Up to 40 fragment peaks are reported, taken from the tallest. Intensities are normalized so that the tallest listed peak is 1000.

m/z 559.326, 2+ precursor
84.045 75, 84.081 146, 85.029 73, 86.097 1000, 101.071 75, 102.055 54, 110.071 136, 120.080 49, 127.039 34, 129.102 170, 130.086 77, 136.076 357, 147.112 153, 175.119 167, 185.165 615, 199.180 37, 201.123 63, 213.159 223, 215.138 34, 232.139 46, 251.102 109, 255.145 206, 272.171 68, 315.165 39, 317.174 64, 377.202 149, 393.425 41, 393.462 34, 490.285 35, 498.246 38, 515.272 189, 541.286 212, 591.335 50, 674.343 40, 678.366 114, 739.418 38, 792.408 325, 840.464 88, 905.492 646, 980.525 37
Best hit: VIINSTLTEK (confident)
PTMs: none; Calculated mass: 1116.6390 Da; Cleavages seen: 7 of 9; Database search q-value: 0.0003; From protein: Putative homer (A0A3Q0KDV8); Taxon: Schistosoma mansoni; Measured neutral mass: 1116.637 Da
Peak assignments:
84.045 75 [immonium E-H2O], 84.081 146 [immonium K-NH3], 85.029 73 [n/a], 86.097 1000 [immonium L/I], 101.071 75 [n/a], 102.055 54 [immonium E], 110.071 136 [n/a], 120.080 49 [n/a], 127.039 34 [n/a], 129.102 170 [y1-H2O+], 130.086 77 [y1-NH3+], 136.076 357 [n/a], 147.112 153 [y1+], 175.119 167 [n/a], 185.165 615 [a2+], 199.180 37 [n/a], 201.123 63 [n/a], 213.159 223 [b2+], 215.138 34 [int(TL)], 232.139 46 [n/a], 251.102 109 [n/a], 255.145 206 [n/a], 272.171 68 [n/a], 315.165 39 [int(INS)], 317.174 64 [n/a], 377.202 149 [y3+], 393.425 41 [n/a], 393.462 34 [n/a], 490.285 35 [y4+], 498.246 38 [n/a], 515.272 189 [n/a], 541.286 212 [n/a], 591.335 50 [y5+], 674.343 40 [n/a], 678.366 114 [y6+], 739.418 38 [n/a], 792.408 325 [y7+], 840.464 88 [n/a], 905.492 646 [y8+], 980.525 37 [n/a]

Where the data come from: The biological material was derived from Schistosoma mansoni. Conditions of this sample: material: esophageal fragment of adult worm; time: adult, 45 days after mouse infection. The protease used was trypsin. The mass spectrometer used for acquisition was Q Exactive HF.